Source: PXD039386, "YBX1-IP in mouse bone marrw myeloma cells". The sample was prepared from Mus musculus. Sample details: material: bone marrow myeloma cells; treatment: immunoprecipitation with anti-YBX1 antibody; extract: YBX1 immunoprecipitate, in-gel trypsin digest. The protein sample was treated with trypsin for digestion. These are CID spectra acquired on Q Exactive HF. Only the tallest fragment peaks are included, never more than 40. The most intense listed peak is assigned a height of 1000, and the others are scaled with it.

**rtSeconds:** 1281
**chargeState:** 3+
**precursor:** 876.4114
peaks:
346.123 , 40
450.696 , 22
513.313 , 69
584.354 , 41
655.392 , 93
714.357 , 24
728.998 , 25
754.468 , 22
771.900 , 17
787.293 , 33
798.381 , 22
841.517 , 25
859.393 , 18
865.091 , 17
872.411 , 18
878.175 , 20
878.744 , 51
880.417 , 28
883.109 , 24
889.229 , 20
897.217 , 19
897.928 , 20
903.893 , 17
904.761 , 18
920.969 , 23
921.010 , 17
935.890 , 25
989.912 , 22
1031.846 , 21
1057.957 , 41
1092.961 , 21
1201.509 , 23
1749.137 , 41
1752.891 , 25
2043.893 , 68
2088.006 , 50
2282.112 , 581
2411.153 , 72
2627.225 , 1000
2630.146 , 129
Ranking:
1) SEEPPSC[Carbamidomethyl]N[Deamidated]GKLPSGTEDSVAAPGALR | probable
Mods: carbamidomethylation on C7 and deamidation on N8
Mass error: -2.2 ppm
Precursor neutral mass: 2626.212 Da
Fragment ions:
2627.225: parent
2282.112: y23
655.392: y7
2411.153: y24
513.313: y5
2043.893: b20
2088.006: y21
584.354: y6
1057.957: b21++
346.123: b3
787.293: b7
714.357: y15++
920.969: y19++
754.468: y8